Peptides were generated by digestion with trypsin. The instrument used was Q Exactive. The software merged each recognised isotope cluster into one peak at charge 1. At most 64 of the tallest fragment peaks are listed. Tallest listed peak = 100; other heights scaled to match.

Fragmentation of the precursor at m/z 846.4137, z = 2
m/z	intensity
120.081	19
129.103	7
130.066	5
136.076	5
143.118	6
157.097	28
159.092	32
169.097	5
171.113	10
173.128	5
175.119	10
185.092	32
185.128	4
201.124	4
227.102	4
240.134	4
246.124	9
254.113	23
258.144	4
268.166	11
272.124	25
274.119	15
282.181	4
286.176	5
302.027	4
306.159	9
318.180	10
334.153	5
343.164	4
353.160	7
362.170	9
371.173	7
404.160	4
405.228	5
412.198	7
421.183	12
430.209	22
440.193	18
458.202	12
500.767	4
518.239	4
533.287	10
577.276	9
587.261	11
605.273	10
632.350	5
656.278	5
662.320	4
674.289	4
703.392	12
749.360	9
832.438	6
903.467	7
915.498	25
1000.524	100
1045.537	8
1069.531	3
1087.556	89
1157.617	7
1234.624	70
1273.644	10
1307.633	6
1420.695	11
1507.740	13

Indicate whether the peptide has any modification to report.
No.

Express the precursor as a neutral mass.
First m/z − 1.00728, then × 2: 1690.813 Da.

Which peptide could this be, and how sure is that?
SPSWFSPAEAVQVMR (99%)

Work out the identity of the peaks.
120.081 = imm. F | 143.118 = internal-AV-CO | 157.097 = a2 | 159.092 = imm. W | 169.097 = internal-PA | 171.113 = internal-AV | 175.119 = y1 | 185.092 = b2 | 246.124 = internal-SW-CO | 254.113 = b3-H2O | 272.124 = b3 | 274.119 = internal-SW | 306.159 = y2 | 334.153 = internal-WF | 353.160 = internal-PSW-H2O | 371.173 = internal-PSW | 405.228 = y3 | 430.209 = a4 | 440.193 = b4-H2O | 458.202 = b4 | 500.767 = y9^2 | 518.239 = internal-PSWF | 533.287 = y4 | 577.276 = a5 | 587.261 = b5-H2O | 605.273 = b5 | 632.350 = y5 | 674.289 = b6-H2O | 703.392 = y6 | 832.438 = y7 | 903.467 = y8 | 1000.524 = y9 | 1087.556 = y10 | 1234.624 = y11 | 1420.695 = y12 | 1507.740 = y13

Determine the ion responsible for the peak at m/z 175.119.
Peak m/z 175.119 -> y1: the last residue (R), charge 1+.

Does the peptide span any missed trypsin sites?
The peptide contains none.

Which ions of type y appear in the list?
y1, y2, y3, y4, y5, y6, y7, y8, y9, y10, y11, y12 and y13.

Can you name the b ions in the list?
b2, b3, b4 and b5.